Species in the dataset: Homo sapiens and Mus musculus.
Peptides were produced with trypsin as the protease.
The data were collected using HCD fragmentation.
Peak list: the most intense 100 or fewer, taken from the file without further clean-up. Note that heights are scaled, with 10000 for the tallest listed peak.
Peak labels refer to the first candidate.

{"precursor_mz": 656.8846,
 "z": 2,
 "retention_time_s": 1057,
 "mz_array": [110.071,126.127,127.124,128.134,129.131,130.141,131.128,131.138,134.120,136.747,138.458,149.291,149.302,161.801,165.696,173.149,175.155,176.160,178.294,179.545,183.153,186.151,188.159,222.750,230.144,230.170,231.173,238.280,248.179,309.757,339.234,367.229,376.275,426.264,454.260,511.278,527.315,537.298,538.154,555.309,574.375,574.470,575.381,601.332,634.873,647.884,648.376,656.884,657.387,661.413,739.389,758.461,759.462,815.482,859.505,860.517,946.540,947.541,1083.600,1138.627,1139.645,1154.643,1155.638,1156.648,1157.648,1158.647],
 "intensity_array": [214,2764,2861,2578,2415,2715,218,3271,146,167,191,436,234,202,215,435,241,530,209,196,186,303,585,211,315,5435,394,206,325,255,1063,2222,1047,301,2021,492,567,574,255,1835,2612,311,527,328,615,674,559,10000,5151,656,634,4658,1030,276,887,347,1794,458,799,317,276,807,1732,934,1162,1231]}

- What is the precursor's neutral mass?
  1311.755 Da, calculated as (m/z − 1.00728) × 2.

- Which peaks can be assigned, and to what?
  110.07 immonium H
126.13 tag reporter
127.12 tag reporter
128.13 tag reporter
129.13 tag reporter
130.14 tag reporter
131.14 tag reporter
230.17 intact tag
231.17 intact tag isotope
339.23 a1
367.23 b1
376.28 y1
426.26 a2
454.26 b2
527.32 a3
537.30 b3-H2O
555.31 b3
574.38 y3
575.38 y3 isotope
647.88 precursor-H2O++
648.38 precursor-NH3++
656.88 precursor++
657.39 precursor++ isotope
661.41 y4
739.39 b5
758.46 y5
759.46 y5 isotope
859.51 y6
946.54 y7
947.54 y7 isotope

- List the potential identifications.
  [TMT6plex]-HSTPSPTK[TMT6plex] (0.99)

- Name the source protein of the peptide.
  RANBP2-like and GRIP domain-containing protein 1 (RGPD1, P0DJD0, Homo sapiens), residues 768 to 775 (other genes whose proteins hold it: 6).

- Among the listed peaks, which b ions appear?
  b1, b2, b3 and b5.

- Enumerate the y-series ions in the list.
  y1, y3, y4, y5, y6 and y7.

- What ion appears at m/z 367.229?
  You are looking at b1 at m/z 367.229, which corresponds to the first residue (H), charge 1+.